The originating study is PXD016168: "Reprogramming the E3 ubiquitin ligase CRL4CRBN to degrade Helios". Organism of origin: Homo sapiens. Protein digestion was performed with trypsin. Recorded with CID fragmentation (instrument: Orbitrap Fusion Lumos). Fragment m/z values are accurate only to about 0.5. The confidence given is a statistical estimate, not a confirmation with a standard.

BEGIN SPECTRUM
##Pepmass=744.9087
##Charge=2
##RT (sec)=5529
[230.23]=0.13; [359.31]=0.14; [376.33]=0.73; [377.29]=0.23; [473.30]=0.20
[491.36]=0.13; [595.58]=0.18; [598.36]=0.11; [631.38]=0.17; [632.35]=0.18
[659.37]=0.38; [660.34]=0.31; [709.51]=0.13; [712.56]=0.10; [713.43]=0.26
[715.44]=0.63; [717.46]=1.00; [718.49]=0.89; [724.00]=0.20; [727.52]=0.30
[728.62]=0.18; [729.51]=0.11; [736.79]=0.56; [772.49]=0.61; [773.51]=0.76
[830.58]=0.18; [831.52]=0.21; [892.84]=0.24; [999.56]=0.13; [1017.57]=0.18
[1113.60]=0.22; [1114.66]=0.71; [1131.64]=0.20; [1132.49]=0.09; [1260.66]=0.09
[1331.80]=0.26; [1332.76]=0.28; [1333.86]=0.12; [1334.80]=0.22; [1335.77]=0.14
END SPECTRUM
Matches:
#1 (+229.16)-ENWLPEDK(+229.16) [very high]
Mods: a TMT 6/10/11-plex tag on the N-terminus and a TMT 6/10/11-plex tag on K8; Elemental formula: C62[13C]8H107N13[15N]2O20; Calculated mass: 1487.8026 Da; Explained intensity: 39%; Source protein: E3 ubiquitin-protein ligase Mdm2 (MDM2, Q00987); Species: Homo sapiens
Identified fragments: 359.31 [b1 or y1-NH3], 376.33 [y1], 377.29 [y1 iso1], 473.30 [b2], 491.36 [y2], 631.38 [a3], 659.37 [b3], 717.46 [y4], 736.79 [precursor-NH3++], 772.49 [b4], 830.58 [y5], 999.56 [y6-NH3], 1113.60 [b7]